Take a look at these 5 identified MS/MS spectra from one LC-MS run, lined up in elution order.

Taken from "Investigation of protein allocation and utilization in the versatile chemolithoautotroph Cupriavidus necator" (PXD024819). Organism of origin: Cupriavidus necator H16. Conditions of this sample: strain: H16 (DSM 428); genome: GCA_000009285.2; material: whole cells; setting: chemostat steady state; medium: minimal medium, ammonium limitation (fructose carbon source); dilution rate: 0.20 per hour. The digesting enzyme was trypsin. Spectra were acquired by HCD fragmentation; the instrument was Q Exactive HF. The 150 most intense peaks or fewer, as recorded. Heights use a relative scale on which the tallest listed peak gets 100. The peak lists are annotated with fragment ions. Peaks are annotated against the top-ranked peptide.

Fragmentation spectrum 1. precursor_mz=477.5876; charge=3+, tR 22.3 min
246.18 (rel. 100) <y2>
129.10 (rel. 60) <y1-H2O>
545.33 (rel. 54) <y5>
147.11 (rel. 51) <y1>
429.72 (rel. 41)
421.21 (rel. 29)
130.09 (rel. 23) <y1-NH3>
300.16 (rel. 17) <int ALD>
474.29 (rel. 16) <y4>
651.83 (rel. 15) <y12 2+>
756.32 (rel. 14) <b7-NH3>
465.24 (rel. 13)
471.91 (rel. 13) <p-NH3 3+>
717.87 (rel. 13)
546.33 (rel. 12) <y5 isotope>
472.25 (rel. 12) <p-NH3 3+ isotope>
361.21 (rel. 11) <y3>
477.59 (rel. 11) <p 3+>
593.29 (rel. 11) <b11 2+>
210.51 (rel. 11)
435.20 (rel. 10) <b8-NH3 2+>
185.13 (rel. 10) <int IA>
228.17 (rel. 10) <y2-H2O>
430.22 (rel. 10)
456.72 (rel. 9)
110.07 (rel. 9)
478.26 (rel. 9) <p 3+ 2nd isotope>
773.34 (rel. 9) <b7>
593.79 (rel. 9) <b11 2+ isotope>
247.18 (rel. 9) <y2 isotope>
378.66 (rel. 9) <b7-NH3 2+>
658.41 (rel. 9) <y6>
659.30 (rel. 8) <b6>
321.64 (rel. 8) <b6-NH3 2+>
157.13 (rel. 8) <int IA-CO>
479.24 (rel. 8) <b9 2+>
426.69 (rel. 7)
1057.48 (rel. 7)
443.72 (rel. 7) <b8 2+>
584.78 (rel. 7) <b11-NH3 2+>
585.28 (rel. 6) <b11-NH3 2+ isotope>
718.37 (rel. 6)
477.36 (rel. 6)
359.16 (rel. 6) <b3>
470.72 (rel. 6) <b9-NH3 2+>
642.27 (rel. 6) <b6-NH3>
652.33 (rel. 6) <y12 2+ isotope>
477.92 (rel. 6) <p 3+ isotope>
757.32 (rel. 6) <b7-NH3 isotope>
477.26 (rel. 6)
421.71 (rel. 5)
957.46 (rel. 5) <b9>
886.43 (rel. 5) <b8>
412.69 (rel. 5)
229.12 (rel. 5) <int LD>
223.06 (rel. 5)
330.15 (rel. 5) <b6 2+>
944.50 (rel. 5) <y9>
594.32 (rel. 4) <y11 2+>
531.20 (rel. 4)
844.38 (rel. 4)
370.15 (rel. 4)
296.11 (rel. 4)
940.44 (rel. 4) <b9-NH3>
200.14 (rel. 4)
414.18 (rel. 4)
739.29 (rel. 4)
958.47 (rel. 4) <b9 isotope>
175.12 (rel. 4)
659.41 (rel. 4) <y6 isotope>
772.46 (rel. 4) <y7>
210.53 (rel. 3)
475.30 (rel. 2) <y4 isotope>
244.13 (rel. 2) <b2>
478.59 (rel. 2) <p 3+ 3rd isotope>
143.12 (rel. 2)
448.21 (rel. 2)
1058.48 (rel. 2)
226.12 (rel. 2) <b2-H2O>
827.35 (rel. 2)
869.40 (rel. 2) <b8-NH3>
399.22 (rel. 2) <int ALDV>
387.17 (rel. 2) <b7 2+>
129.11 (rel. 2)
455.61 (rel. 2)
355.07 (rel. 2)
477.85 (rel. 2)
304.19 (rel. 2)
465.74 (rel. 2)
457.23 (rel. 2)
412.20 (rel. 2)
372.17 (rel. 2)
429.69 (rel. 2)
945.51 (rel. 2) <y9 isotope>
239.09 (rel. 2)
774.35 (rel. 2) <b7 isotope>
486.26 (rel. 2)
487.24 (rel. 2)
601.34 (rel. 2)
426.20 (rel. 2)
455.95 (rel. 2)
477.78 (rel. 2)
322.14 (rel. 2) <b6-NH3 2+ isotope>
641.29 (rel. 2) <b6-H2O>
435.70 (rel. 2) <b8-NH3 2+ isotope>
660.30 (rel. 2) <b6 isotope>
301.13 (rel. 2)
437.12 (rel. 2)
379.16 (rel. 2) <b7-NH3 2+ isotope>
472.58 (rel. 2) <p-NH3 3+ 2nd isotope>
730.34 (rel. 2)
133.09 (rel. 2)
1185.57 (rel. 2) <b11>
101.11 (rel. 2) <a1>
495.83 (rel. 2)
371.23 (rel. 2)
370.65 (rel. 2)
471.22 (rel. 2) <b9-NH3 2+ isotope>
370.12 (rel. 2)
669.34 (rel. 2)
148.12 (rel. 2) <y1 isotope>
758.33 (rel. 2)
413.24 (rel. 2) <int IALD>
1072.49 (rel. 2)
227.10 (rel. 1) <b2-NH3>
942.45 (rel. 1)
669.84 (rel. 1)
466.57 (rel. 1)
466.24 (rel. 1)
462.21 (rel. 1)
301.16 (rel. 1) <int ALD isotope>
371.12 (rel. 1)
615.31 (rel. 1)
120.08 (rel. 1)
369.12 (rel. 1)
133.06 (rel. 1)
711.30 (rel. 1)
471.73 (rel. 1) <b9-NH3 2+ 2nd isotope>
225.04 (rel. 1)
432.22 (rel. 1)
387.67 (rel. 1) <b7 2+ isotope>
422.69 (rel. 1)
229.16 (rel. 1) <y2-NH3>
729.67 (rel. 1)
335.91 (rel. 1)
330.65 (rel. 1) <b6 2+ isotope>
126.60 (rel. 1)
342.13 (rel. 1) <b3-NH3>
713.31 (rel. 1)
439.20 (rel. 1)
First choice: KDDKGN[Deamidated]NIALDVK - good, 95%
Modifications: deamidation on N6
Bond coverage: 11 of 12
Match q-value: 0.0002
Protein match: Co-chaperonin GroES (groES, Q0KDR8)
Protein positions: 48-60

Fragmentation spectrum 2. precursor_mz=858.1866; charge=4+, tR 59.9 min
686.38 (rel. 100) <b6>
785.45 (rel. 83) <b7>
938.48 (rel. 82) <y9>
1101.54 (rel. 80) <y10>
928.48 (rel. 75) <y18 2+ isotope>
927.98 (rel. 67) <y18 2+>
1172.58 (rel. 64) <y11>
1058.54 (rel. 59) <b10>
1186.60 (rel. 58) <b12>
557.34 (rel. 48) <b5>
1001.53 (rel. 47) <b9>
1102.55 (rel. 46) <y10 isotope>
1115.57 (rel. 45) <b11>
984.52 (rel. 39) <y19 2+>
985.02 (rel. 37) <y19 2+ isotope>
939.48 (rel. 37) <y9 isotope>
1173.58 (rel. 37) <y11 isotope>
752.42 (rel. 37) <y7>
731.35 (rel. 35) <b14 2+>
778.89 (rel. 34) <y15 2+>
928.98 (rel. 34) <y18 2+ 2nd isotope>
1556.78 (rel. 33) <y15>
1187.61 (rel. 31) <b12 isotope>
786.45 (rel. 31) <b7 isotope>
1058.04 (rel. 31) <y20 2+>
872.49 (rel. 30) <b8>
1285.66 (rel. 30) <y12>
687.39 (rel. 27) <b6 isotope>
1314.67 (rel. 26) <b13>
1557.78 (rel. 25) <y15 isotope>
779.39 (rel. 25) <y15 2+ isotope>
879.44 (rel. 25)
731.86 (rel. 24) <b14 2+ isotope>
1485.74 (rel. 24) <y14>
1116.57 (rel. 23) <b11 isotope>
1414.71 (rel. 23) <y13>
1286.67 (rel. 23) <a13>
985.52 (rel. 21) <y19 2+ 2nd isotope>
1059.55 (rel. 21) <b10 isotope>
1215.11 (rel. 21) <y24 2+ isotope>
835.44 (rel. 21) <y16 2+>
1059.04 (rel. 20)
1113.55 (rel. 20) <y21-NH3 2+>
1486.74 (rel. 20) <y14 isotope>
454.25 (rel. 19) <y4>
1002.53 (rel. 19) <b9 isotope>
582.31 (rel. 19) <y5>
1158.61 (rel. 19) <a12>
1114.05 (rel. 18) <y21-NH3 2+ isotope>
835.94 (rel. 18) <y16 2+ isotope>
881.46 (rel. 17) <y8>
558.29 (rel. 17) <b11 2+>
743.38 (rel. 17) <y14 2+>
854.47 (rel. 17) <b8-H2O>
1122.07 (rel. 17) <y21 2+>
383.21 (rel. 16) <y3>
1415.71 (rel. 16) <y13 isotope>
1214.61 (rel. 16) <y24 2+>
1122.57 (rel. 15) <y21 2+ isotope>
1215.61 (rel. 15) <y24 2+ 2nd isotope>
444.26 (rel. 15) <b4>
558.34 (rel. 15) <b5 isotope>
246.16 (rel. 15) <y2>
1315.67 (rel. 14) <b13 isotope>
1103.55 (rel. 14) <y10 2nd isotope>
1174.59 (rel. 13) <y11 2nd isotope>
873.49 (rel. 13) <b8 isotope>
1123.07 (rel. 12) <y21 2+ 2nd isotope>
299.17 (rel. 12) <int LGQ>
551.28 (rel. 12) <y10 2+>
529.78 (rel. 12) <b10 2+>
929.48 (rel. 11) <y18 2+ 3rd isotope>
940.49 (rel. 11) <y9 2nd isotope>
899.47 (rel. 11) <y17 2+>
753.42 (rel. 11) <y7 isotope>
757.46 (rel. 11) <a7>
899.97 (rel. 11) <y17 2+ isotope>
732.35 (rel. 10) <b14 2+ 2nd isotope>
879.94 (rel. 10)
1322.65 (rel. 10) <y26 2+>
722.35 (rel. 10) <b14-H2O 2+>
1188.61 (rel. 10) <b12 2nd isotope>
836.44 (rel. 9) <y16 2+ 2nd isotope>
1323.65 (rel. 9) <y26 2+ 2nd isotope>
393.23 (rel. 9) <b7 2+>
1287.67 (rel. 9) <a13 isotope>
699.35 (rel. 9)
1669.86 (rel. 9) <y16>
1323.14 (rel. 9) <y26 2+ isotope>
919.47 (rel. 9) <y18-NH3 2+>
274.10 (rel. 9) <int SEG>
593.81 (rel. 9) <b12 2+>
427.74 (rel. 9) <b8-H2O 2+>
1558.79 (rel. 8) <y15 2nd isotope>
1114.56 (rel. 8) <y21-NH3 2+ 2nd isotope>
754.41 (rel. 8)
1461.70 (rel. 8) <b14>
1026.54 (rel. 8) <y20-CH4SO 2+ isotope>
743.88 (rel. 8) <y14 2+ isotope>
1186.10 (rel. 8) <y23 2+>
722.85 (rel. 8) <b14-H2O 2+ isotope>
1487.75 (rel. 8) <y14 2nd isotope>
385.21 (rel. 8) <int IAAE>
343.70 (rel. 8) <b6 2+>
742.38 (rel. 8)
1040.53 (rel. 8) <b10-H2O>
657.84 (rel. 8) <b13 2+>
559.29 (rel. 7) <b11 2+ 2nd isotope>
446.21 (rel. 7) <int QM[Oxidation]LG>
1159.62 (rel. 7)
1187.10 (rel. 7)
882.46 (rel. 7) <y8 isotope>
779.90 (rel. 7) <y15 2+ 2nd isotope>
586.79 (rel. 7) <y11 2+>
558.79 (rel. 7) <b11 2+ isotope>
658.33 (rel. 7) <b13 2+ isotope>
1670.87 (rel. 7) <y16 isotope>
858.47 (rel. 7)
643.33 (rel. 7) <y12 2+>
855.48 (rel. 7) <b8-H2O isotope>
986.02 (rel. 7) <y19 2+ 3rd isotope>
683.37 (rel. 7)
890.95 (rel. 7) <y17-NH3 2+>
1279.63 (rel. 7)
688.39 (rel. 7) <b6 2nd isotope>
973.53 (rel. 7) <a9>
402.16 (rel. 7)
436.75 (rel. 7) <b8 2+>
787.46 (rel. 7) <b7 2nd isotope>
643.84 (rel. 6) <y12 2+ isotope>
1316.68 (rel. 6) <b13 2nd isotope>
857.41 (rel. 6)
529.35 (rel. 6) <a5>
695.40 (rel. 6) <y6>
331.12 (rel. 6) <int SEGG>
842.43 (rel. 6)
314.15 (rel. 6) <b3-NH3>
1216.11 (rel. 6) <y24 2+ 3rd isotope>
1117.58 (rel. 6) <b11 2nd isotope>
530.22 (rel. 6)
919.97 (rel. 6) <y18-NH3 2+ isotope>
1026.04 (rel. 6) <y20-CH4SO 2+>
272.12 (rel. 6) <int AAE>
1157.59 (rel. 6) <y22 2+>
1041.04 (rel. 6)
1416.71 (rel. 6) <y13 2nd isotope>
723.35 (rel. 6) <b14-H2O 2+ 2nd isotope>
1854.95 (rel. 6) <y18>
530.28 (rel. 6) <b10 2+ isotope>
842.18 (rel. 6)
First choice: RSSLIEVSEGGAQM[Oxidation]LGQIAAELAYGEGLQAHAR with an M+1 precursor - firm, 99%
Modifications: oxidation on M14
Bond coverage: 28 of 32
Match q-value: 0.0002
Protein match: Histidinol dehydrogenase (hisD, Q0K687)
Protein positions: 404-436

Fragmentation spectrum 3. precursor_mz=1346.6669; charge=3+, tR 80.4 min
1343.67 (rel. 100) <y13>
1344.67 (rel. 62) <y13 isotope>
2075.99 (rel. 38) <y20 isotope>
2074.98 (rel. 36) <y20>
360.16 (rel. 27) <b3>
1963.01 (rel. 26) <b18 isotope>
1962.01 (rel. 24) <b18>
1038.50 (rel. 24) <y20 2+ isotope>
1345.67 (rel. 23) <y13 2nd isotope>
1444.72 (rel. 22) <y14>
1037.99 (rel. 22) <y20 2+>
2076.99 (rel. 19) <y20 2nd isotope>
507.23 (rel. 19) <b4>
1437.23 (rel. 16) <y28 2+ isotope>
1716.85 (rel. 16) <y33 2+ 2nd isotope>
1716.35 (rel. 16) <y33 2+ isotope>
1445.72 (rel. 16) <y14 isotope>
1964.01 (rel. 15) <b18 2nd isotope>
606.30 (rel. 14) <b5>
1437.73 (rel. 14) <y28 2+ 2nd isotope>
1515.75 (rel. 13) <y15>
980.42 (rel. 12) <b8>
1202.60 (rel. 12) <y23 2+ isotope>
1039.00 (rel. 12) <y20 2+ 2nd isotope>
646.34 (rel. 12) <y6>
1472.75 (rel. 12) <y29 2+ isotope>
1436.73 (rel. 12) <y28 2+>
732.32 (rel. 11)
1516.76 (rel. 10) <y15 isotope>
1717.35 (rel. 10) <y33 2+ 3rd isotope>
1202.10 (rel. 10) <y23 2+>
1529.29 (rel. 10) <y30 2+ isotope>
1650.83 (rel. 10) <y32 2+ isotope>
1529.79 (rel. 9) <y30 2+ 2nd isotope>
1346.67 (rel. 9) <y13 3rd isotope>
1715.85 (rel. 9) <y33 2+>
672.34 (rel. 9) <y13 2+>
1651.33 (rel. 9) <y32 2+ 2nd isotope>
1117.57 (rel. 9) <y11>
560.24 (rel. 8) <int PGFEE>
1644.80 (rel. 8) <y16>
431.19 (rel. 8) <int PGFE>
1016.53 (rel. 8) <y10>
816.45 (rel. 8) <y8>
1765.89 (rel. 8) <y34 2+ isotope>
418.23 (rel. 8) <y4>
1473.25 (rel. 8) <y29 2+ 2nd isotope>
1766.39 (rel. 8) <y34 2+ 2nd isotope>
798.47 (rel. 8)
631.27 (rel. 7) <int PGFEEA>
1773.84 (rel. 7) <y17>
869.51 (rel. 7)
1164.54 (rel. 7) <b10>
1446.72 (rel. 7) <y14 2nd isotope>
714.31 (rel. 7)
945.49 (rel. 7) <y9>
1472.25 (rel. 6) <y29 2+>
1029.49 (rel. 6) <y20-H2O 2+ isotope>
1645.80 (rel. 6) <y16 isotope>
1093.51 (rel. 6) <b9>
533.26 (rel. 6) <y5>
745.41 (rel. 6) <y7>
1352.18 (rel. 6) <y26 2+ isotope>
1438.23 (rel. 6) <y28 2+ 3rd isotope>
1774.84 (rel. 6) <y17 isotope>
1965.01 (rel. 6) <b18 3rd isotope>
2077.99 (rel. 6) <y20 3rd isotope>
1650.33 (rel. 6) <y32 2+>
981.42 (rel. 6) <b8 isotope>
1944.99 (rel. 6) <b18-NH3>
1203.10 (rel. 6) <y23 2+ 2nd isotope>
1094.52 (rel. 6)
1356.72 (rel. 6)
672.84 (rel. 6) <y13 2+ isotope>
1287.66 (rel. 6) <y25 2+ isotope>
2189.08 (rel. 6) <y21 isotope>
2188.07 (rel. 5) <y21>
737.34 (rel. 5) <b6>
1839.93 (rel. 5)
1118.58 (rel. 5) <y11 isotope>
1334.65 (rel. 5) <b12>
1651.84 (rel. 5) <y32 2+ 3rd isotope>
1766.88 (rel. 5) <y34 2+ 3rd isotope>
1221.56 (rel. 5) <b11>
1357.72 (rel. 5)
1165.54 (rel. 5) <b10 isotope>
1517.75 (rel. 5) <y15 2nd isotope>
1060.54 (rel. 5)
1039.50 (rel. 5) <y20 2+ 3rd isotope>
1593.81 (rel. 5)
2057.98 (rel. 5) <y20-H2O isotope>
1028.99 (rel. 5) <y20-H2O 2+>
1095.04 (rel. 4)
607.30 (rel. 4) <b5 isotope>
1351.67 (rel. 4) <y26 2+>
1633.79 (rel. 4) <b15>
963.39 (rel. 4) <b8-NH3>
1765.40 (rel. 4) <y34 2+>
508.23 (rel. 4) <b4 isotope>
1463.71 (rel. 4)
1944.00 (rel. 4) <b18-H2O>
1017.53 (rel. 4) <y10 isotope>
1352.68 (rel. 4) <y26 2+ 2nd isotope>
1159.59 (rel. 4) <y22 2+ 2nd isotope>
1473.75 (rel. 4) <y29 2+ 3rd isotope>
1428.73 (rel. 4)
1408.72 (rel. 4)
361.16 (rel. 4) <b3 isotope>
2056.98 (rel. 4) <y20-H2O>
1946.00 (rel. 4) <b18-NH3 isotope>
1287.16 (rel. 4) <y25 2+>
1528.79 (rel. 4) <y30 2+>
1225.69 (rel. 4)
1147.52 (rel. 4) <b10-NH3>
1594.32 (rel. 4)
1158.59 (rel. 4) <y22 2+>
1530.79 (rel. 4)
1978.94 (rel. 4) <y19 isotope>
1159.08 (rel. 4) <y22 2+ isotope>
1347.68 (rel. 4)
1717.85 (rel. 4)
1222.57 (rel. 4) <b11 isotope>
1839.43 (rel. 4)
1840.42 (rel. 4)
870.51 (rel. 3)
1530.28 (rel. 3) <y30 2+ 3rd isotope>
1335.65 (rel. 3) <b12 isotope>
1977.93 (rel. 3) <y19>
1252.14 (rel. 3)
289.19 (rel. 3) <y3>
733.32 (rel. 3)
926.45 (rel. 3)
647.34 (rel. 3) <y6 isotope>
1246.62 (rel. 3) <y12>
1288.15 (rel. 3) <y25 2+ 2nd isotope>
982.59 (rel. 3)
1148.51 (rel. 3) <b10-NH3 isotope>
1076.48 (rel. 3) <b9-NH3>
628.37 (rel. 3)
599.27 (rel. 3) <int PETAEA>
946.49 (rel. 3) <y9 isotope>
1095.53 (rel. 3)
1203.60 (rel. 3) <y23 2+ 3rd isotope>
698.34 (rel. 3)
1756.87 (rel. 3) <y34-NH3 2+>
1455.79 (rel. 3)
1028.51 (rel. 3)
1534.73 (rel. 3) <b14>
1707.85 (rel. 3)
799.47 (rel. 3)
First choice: DMLFVMNELAGLEAVSKLPGFEEATPETAEAVLDEAAK with an M+2 precursor - firm, 99%
Modifications: none
Bond coverage: 31 of 37
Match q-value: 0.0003
Protein match: 3-methylmercaptopropionyl-CoA dehydrogenase (H16_A0816, Q0KDF8)
Protein positions: 9-46

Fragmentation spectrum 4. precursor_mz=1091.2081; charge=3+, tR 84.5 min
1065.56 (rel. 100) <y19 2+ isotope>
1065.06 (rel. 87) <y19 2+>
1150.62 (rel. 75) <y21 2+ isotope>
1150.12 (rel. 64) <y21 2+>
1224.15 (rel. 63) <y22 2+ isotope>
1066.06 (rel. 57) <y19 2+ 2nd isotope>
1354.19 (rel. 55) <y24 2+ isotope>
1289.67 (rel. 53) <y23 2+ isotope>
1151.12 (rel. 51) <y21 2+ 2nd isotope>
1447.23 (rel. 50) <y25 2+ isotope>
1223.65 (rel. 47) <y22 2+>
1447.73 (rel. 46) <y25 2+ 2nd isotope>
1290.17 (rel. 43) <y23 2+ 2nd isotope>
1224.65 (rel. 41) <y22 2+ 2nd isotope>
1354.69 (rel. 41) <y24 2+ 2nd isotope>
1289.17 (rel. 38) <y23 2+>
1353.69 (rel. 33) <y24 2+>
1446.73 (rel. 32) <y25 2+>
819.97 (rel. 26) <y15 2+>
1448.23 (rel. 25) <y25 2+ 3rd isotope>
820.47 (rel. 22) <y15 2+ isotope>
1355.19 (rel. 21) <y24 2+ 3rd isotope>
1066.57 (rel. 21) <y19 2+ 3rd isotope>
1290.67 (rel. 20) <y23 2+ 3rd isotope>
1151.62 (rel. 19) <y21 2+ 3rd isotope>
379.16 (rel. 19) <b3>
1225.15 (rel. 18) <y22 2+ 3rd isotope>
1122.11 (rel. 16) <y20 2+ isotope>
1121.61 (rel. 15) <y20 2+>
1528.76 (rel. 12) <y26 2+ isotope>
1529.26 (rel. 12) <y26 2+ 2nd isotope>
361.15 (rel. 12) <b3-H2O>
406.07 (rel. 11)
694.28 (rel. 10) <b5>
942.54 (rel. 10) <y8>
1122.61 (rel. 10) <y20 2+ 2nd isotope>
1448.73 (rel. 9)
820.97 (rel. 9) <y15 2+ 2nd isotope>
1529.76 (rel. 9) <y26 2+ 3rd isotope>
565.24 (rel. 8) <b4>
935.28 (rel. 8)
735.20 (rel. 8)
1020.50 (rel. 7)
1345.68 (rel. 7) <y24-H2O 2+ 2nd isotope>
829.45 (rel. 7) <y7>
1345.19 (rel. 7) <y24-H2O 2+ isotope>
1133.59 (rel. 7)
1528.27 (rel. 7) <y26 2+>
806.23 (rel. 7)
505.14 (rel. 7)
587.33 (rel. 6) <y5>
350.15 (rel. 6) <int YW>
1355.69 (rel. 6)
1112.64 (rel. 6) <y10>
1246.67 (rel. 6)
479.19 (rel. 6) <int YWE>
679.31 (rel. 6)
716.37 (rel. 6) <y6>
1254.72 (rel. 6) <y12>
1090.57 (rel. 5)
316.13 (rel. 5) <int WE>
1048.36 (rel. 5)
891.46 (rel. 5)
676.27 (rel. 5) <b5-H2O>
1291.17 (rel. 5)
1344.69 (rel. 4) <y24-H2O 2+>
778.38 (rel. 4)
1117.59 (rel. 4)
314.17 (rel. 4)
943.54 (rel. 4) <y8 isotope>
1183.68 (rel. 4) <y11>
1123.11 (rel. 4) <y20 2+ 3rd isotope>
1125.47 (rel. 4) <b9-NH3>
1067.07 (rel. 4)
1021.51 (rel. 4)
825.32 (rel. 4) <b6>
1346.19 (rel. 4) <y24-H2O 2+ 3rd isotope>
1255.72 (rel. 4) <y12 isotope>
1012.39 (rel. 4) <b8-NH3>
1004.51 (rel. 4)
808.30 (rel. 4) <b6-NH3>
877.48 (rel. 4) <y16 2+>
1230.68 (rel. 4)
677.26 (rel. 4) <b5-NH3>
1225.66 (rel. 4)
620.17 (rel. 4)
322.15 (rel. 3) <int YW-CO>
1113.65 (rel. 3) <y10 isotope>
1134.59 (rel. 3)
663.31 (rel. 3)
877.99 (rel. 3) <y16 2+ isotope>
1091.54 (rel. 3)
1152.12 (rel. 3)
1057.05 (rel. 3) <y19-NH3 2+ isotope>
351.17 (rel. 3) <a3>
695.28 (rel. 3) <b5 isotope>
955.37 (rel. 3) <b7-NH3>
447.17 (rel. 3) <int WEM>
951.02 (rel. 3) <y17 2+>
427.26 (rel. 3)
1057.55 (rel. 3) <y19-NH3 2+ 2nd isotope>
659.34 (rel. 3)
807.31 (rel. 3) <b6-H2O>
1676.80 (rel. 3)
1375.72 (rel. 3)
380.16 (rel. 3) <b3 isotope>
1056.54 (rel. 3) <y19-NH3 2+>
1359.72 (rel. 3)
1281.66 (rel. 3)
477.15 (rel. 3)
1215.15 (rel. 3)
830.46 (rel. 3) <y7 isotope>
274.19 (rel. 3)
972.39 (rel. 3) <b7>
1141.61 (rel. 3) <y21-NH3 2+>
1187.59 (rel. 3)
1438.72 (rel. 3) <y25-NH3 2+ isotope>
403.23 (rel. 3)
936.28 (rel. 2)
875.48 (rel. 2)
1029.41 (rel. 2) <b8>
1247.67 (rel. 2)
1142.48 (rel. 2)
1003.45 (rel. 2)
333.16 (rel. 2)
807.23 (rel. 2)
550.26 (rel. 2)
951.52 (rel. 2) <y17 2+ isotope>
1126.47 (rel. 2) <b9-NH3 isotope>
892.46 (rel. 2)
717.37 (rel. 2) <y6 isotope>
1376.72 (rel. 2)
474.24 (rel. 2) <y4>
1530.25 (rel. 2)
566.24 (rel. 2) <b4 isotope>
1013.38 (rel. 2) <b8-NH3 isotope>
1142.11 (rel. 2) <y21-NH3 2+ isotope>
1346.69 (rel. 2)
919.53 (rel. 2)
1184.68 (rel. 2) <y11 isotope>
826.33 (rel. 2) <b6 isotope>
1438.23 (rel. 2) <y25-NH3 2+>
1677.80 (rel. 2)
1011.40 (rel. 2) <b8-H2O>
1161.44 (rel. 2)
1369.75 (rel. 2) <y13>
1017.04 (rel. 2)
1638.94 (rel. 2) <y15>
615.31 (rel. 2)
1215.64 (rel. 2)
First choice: NTYWEMFGLPMFDLRDAAGILLEINNAR with an M+1 precursor - firm, 99%
Modifications: none
Bond coverage: 20 of 27
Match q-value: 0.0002

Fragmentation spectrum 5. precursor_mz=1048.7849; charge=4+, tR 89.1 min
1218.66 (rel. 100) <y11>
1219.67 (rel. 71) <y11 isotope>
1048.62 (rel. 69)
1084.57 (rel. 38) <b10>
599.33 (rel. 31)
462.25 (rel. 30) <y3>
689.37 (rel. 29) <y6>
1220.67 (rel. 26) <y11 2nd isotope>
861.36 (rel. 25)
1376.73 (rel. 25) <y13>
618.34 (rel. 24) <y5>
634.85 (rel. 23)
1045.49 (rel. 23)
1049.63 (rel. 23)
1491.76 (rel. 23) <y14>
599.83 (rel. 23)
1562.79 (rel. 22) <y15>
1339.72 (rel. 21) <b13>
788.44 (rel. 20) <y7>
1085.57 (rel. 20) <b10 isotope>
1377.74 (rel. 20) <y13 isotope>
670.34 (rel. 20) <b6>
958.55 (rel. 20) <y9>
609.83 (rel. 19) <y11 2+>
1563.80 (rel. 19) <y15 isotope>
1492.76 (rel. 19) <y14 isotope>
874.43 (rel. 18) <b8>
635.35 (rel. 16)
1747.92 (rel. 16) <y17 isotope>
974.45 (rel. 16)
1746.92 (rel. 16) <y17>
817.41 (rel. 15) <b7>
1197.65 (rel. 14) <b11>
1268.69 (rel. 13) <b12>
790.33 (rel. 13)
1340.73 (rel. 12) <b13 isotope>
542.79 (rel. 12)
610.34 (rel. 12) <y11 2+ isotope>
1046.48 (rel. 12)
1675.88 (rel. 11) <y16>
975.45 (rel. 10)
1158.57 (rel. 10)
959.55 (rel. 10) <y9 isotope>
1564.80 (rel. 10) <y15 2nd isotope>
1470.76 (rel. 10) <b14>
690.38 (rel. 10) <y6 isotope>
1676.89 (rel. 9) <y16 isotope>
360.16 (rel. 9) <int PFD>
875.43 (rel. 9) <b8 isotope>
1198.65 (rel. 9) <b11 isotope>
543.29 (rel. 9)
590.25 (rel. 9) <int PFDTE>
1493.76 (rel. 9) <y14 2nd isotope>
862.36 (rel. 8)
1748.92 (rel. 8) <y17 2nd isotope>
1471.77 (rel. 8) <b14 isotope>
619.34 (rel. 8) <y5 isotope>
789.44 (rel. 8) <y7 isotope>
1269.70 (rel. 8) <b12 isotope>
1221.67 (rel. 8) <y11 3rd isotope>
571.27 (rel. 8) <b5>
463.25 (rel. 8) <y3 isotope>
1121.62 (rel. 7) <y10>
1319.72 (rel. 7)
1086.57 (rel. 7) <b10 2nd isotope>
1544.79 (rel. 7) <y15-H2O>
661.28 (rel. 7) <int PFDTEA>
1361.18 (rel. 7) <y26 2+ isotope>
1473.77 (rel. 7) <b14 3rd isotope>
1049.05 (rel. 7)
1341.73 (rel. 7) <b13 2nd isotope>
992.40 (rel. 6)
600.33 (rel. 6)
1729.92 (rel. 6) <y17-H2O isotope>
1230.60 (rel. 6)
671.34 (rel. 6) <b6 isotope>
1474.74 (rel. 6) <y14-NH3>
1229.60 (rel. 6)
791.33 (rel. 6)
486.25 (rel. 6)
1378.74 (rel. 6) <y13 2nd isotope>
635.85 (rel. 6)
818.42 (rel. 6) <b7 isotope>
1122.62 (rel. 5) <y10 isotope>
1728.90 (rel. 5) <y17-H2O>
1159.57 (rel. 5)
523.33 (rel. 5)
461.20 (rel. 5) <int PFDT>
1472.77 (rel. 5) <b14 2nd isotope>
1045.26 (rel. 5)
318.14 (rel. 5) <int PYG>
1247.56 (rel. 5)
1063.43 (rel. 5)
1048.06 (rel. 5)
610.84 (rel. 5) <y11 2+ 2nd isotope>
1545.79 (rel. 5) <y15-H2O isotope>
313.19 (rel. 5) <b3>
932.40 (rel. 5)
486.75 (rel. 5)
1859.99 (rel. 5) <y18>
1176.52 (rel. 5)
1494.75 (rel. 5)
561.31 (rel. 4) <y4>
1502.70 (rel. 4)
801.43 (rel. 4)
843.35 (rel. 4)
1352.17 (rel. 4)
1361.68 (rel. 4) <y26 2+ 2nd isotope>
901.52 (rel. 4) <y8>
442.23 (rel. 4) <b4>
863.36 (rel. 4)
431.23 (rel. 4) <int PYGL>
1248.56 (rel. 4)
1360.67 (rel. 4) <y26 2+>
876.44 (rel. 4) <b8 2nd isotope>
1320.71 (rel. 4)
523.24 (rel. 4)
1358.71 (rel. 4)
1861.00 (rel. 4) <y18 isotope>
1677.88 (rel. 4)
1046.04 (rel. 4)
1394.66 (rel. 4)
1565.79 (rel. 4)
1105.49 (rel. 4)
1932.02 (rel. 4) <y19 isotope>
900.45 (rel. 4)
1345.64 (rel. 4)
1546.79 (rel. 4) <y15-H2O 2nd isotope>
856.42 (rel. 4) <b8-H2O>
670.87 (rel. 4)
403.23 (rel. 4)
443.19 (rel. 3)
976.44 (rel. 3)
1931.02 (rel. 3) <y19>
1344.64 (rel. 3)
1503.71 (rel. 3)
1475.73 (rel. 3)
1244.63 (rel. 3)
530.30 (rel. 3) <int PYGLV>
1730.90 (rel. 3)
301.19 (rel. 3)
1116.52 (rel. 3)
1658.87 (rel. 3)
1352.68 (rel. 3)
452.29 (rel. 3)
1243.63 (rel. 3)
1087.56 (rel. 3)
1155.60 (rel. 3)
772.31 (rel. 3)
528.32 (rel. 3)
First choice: LAQEEVFGPLLAAMPFDTEAEAIALAN[Deamidated]GTPYGLVAGVWTR with an M+2 precursor - good, 90%
Modifications: deamidation on N27
Bond coverage: 27 of 39
Protein match: Aldehyde dehydrogenase family protein (H16_A0745, Q0KDM8)
Protein positions: 376-415